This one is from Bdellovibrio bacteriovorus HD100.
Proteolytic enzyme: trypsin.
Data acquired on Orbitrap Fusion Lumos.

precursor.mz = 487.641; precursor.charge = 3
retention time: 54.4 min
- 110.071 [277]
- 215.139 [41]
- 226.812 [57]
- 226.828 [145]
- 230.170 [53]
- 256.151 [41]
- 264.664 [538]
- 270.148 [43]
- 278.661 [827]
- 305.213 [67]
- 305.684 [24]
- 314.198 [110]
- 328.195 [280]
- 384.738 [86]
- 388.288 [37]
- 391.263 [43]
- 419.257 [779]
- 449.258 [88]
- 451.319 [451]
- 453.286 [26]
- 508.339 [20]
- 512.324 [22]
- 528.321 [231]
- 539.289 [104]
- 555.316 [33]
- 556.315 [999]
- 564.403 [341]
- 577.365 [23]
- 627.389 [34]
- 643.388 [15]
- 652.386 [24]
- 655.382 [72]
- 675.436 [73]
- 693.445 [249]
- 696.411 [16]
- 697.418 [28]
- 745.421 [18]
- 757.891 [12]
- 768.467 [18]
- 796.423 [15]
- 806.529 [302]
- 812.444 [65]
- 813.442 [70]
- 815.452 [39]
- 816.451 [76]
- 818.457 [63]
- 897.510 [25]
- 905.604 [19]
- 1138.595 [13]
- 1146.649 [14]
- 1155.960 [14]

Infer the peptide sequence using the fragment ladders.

For precursor m/z 487.641 and charge 3+: neutral mass 1459.901 Da.

The y ions, taken from the C-terminus, build up from water plus a proton (19.018):
y1 451.319: +432.301 = K(+304.21)
y2 564.403: +113.084 = L/I
y3 693.445: +129.042 = E
y4 806.529: +113.084 = L/I
y5 905.604: +99.075 = V
Step from the last y ion to MH+: 555.30 = a gap consistent with H + N, after taking off the terminal +304.21

The b ions, taken from the N-terminus, build up from a proton (1.007):
b1 419.257: +418.250 = N with the terminal +304.21
b2 556.315: +137.058 = H
b3 655.382: +99.067 = V
b4 768.467: +113.085 = L/I
b5 897.510: +129.043 = E
From the last b ion to the whole peptide (MH+ - H2O): 545.39 = a gap consistent with K(+304.21) + L/I

This spectrum was matched to [TMTpro]-NHVLELK[TMTpro], which has a computed mass of 1459.901 Da. Note that the steps do not separate L from I.

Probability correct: 0.99
Peaks accounted for: {"110.071": "imm(H)", "270.148": "b2-NH3²⁺", "278.661": "b2²⁺", "305.213": "whole tag", "328.195": "b3²⁺", "384.738": "b4²⁺", "391.263": "a1", "419.257": "b1", "449.258": "b5²⁺", "451.319": "y1", "528.321": "a2", "539.289": "b2-NH3", "556.315": "b2", "564.403": "y2", "627.389": "a3", "655.382": "b3", "675.436": "y3-H2O", "693.445": "y3", "768.467": "b4", "806.529": "y4", "897.510": "b5", "905.604": "y5"}